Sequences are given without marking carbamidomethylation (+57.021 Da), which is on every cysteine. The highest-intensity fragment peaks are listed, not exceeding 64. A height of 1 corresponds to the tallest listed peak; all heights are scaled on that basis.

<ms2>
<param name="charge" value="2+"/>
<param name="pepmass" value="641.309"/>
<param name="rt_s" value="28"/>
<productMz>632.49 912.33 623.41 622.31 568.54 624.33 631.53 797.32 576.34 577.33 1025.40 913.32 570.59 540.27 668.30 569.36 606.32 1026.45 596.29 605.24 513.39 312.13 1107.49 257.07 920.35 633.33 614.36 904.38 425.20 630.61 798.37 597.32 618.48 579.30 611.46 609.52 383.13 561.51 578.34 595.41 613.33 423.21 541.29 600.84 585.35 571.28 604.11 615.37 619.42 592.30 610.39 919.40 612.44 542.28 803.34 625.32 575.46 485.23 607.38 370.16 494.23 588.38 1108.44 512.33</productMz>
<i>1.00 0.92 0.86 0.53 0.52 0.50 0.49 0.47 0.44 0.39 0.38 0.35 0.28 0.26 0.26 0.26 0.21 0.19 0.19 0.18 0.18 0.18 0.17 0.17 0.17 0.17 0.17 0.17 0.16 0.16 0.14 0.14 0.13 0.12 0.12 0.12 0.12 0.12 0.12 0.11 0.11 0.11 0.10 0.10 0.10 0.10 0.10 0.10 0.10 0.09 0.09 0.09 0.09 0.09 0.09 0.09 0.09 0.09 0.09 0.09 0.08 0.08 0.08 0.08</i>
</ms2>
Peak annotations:
  257.07 b3
  312.13 y2
  370.16 b4
  425.20 y3
  485.23 b5
  513.39 y8^2
  540.27 y4
  541.29 y4 M+1
  596.29 b6-H2O
  614.36 b6
  632.49 precursor-H2O^2
  668.30 y5
  797.32 y6
  798.37 y6 M+1
  912.33 y7
  913.32 y7 M+1
  1025.40 y8
  1026.45 y8 M+1
  1107.49 b10
  1108.44 b10 M+1
Proposed peptide: GAQIDEQDLHR, probability 0.99
Modifications: none
Formula: C52H84N18O20
Matched intensity: 40%
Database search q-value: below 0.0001
Measured neutral mass: 1280.603 Da

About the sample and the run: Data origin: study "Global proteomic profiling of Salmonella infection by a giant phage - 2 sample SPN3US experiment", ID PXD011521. The study profiles the proteome of Salmonella enterica serovar Typhimurium cells infected with the giant phage SPN3US. It compares them with an uninfected culture at 20 minutes post infection. Each sample's gel lane was cut into six slices that were analysed separately. Cleavage enzyme: trypsin. Acquisition instrument: LTQ Orbitrap Velos. Fragment masses are of low resolution, good to about 0.5 m/z.